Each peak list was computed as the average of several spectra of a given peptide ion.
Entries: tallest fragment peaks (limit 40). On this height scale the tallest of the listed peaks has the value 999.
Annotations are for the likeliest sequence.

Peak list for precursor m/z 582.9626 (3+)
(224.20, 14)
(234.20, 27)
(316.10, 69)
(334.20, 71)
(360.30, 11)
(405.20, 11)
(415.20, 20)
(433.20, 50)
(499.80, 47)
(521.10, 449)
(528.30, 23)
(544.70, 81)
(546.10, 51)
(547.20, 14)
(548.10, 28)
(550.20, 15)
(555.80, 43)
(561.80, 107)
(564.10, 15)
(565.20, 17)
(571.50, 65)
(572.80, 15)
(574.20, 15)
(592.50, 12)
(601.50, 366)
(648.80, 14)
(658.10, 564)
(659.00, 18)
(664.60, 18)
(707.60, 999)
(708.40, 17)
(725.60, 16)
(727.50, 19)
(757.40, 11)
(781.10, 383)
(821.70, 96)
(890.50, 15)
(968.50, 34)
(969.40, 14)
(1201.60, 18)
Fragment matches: 234.20 y2 +SK | 890.50 y8 | 601.50 y11^2 +PTL | 658.10 y12^2 +I | 707.60 y13^2 +V | 781.10 y14^2 +M[+15.9949] | 521.10 y14^3 | 334.20 b3 +DAM[+15.9949] | 433.20 b4 +V | 546.10 b5 +I | 316.10 b3-H2O | 528.30 b5-H2O | 544.70 y15^3 or y10-NH3^2 | 547.20 b5+i
Likeliest peptide: DAM[+15.9949]VIPTLYGALHDSK [90%]
Modifications: oxidation on M3
Monoisotopic mass: 1745.8658 Da
Source protein: C-22 sterol desaturase ERG5 (erg5, O13820)
Species: Schizosaccharomyces pombe
Stretches of unproven order: D1-A2, P6-L8, Y9-D14, S15-K16

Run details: Species of origin: Schizosaccharomyces pombe. These are CID spectra. Expect fragment mass errors of up to 0.5 m/z.